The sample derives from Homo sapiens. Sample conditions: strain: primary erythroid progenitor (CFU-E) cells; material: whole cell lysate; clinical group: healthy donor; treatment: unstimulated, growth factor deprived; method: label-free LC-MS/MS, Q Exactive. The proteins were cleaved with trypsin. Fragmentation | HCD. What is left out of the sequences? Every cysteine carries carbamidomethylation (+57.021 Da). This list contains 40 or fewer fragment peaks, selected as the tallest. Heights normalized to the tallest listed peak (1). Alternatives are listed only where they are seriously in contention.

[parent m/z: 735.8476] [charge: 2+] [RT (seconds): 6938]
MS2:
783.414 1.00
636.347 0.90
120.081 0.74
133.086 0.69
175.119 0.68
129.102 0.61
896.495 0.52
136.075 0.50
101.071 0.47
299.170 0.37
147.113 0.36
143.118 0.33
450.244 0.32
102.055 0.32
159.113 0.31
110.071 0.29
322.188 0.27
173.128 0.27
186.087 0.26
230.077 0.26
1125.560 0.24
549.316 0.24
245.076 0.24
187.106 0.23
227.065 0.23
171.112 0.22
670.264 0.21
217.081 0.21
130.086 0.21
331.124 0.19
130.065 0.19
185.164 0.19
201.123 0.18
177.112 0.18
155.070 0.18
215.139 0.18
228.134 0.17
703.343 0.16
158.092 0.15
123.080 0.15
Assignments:
imm. Q: 101.071
a1: 102.055
imm. F: 120.081
y1-NH3: 158.092
internal SV-CO: 159.113
y1: 175.119
internal SV: 187.106
a2: 217.081
b2-H2O: 227.065
internal NL: 228.134
internal N(+0.98)N: 230.077
b2: 245.076
y2: 322.188
internal TN(+0.98)N: 331.124
y3: 450.244
y4: 549.316
y5: 636.347
b6-H2O: 670.264
y6: 783.414
y7: 896.495
y9: 1125.560
Best hit: EDTN(+0.98)NLFSVQFR
Conf.: tentative
Runners-up: EDTNN(+0.98)LFSVQFR (tentative)
Species: Homo sapiens